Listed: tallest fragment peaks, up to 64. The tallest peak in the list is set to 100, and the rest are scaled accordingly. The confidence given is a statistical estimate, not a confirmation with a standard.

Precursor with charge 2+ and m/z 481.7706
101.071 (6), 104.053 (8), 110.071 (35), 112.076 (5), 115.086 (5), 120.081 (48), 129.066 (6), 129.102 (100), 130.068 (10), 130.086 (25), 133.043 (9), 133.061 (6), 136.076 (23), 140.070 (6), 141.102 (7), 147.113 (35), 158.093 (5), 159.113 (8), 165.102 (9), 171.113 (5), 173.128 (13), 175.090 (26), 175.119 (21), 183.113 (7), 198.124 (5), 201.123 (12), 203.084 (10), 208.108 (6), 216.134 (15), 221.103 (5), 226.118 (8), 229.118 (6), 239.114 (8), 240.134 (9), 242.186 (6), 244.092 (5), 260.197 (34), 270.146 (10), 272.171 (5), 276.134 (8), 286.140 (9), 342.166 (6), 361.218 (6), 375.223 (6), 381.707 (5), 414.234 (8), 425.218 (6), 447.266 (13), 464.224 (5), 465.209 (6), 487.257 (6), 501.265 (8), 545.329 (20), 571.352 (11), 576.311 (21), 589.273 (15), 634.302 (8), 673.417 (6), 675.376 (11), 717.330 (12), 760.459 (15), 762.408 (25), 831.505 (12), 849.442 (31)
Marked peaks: 129.102 y1-H2O, 130.086 y1-NH3, 147.113 y1, 173.128 a2, 183.113 b2-H2O, 201.123 b2, 216.134 y2-H2O, 270.146 b3-H2O, 286.140 internal VEG, 381.707 y7²⁺, 425.218 y8²⁺, 447.266 y4, 576.311 y5, 675.376 y6, 762.408 y7, 849.442 y8
Suggested sequence: ISSVEGRSK (confidence 90%)
Modified residues: none; Chemical formula: C39H71N13O15; Calculated mass: 961.5193 Da; Mass error: +7.7 ppm; Share of listed intensity explained: 40%; Bonds covered: 6 of 8; Observed mass: 961.527 Da; Residues whose order the peaks leave open: G6-S8

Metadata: Conditions of this sample: run type: standard. Fragmentation type: HCD. Material: synthetic peptides.